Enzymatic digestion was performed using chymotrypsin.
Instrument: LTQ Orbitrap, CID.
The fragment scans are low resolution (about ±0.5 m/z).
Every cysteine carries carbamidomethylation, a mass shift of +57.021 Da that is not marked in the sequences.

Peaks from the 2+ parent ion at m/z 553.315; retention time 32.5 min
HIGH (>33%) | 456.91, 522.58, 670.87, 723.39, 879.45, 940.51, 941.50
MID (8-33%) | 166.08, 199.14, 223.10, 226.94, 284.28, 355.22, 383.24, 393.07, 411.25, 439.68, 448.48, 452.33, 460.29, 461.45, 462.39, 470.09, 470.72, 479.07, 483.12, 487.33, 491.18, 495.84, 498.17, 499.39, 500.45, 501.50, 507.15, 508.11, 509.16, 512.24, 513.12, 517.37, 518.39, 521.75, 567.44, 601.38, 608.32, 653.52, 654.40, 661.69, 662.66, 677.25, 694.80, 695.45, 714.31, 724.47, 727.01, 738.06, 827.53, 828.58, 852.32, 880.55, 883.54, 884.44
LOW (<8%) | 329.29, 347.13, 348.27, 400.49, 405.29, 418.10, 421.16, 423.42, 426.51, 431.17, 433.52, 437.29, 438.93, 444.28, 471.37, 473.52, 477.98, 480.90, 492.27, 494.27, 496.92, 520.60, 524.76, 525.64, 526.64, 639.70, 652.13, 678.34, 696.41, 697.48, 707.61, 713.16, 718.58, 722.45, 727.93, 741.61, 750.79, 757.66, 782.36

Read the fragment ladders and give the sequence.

The precursor's neutral mass is 1104.615 Da, given m/z 553.315 and charge 2+.

y-ion ladder, read starting at the C-terminus, from H2O plus a proton (19.018):
y1 166.08: +147.06 = F
y3 393.07: +226.99 = a gap that fits A + R, or K/Q + V, or L/I + N (order open)
y5 608.32: +215.25 = a gap that fits K/Q + S, or N + T (order open)
y6 723.39: +115.07 = D
y 879.45: +156.06 = a gap that fits R, or G + V (order open)
From: last y ion; to: whole peptide (MH+); difference: 226.17 = a gap that fits E + P, or L/I + L/I (order open)

b fragments, read from the N-terminus, starting with one proton (1.007):
b 284.28: +283.27 = a gap that fits P + W (order open)
b 383.24: +98.96 = V
b 498.17: +114.93 = D
b 827.53: +329.36 = a gap, left open
b 940.51: +112.98 = L/I
Last b ion to whole peptide (MH+, less water): 147.10 = F

Joining the ladders at b 284.28 and y 879.45: 57.10 = G
Joining the ladders at b 827.53 and y 393.07: 113.97 = N

Putting the steps together: {226.17}GVD{215.25}NLF. This is not a full sequence. Read L as L or I.

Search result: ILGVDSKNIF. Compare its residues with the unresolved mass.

226.17: IL, 226.168 by calculation
215.25: SK, 215.127 by calculation
The whole peptide comes to 1104.618 Da, against 1104.615 measured.

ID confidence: high, 99%
Annotated peaks: 166.08 y1, 393.07 y3, 608.32 y5, 723.39 y6, 879.45 y8, 284.28 b3, 383.24 b4, 498.17 b5, 827.53 b8, 940.51 b9, 695.45 b7-H2O, 199.14 a2, 355.22 a4, 724.47 y6 isotope, 828.58 b8 isotope, 880.55 y8 isotope, 941.50 b9 isotope